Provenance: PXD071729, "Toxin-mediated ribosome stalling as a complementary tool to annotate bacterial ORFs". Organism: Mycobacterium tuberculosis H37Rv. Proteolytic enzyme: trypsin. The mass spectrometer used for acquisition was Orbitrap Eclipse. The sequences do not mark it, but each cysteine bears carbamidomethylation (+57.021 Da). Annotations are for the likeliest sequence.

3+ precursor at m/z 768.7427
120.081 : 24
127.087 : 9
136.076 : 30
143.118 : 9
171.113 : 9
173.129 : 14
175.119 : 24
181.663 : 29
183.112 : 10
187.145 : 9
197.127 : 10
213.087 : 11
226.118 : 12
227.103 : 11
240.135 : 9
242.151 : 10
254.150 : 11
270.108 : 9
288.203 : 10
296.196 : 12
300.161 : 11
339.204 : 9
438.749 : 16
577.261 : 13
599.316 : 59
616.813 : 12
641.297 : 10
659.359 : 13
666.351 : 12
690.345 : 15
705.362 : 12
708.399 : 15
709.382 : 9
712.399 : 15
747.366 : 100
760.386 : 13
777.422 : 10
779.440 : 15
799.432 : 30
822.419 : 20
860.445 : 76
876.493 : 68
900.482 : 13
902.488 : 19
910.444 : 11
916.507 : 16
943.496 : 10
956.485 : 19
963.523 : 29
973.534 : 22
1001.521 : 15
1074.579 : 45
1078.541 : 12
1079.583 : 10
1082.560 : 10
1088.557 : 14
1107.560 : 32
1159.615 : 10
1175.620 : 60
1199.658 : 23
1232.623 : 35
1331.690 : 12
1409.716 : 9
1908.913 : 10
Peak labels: 175.119 = y1 +R, 599.316 = y5, 300.161 = y5^2, 712.399 = y6 +L, 799.432 = y7 +S, 900.482 = y8 +T, 1001.521 = y9 +T, 1088.557 = y10 +S, 1159.615 = y11 +A, 171.113 = b2 +GL, 1074.579 = b11, 254.150 = b3-H2O, 943.496 = b10-H2O, 143.118 = a2, 242.151 = int GAL, 136.076 = immonium Y
Best hit: GLTYSPTGALLAASTTSLPETPR, probability 90%
Chemical formula: C101H166N26O35
Calculated mass: 2303.2009 Da
Error: +2.3 ppm
Bonds covered: 10 of 22
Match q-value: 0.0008
Protein: Trehalase (Rv2402, P71741)
Protein positions: 304-326
Order not shown by the fragments: G1-L2, T3-L11, P19-P22
Probably mixed in: GASFTTLLGIEDASR (2+), giving 577.261 = y5, 690.345 = y6, 747.366 = y7, 860.445 = y8, 973.534 = y9, 1175.620 = y11